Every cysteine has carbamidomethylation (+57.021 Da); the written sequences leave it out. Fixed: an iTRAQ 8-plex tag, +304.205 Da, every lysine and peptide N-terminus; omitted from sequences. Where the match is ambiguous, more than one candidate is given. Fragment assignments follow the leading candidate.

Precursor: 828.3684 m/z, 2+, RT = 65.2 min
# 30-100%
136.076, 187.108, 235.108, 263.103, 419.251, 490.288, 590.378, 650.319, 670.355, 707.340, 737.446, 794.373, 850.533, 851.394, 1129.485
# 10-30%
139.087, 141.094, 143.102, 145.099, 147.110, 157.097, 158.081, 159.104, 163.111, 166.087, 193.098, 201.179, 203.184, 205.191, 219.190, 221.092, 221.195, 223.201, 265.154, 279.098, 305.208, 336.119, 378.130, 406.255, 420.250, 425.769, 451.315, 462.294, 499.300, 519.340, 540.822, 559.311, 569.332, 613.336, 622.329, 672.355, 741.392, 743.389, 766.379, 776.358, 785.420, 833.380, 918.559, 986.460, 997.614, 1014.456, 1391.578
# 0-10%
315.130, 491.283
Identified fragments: 136.076: immonium Y; 166.087: y1; 265.154: y2; 336.119: int GYD; 378.130: int DFD; 419.251: b1; 462.294: a2; 490.288: b2; 622.329: a3; 650.319: b3; 707.340: b4; 766.379: a5; 776.358: b5-H2O; 794.373: b5; 833.380: b6-H2O; 851.394: b6; 986.460: a7; 1014.456: b7; 1129.485: b8; 1391.578: b10
Best hit: NACGSGYDFDVF
Estimated confidence: confident, 99%
Observed mass: 1654.722 Da

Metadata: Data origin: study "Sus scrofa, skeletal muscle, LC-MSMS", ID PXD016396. The sample originates from Sus scrofa domesticus. Sample conditions: run type: fraction series; strain: Duroc x Landrace x Large White crossbred; material: longissimus dorsi skeletal muscle; multiplexed diets: control (1.31% lysine), lysine deficiency (0.83% lysine), lysine rescue, pooled reference; fraction: 10. Protease: trypsin. Note that the data were acquired on Orbitrap Fusion with HCD fragmentation.